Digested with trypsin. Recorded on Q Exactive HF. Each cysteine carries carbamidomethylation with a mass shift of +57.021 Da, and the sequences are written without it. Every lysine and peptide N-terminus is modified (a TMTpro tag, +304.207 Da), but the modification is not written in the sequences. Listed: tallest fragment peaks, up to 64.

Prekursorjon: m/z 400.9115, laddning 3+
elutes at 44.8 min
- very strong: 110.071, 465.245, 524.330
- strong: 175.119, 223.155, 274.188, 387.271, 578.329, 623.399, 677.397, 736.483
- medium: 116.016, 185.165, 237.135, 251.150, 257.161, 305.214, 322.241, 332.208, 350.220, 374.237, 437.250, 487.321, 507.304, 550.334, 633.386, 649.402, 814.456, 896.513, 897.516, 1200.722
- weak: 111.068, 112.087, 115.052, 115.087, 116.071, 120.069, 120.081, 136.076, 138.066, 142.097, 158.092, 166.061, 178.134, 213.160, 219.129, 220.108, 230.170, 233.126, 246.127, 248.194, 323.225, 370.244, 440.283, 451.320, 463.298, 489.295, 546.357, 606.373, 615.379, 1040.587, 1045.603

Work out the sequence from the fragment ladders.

The precursor appears at m/z 400.9115 with charge 3+; its neutral mass is 1199.713 Da.

From the C-terminus, the y series, with water plus one proton (19.018) as its origin:
y1 175.119: +156.101 = R
y2 274.188: +99.069 = V
y3 387.271: +113.083 = L/I
y4 524.330: +137.059 = H
y5 623.399: +99.069 = V
y6 736.483: +113.084 = L/I
Difference between MH+ and the last y ion: 464.24 = C(+57.02) with the terminal +304.21

In the b series, reading runs from the N-terminus and begins at a proton (1.007):
b1 465.245: +464.238 = C(+57.02) with the terminal +304.21
b2 578.329: +113.084 = L/I
b3 677.397: +99.068 = V
b4 814.456: +137.059 = H
How far from the last b ion to MH+ minus water? 368.25 = an unread stretch

The peptide matched here is CLVHIVR; its mass is calculated as 1199.713 Da. Note that the steps do not separate L from I.

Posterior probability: 99%
Ion assignments:
* 110.071 = imm(H)
* 112.087 = imm(R-NH3)
* 158.092 = y1-NH3
* 175.119 = y1
* 185.165 = int LV-CO
* 213.160 = int LV
* 223.155 = int HI-CO
* 237.135 = int VH
* 251.150 = int HI
* 257.161 = y2-NH3
* 274.188 = y2
* 305.214 = intact tag
* 350.220 = int LVH
* 370.244 = y3-NH3
* 387.271 = y3
* 437.250 = a1
* 465.245 = b1
* 507.304 = y4-NH3
* 524.330 = y4
* 550.334 = a2
* 578.329 = b2
* 606.373 = y5-NH3
* 623.399 = y5
* 649.402 = a3
* 677.397 = b3
* 736.483 = y6
* 814.456 = b4
* 1200.722 = precursor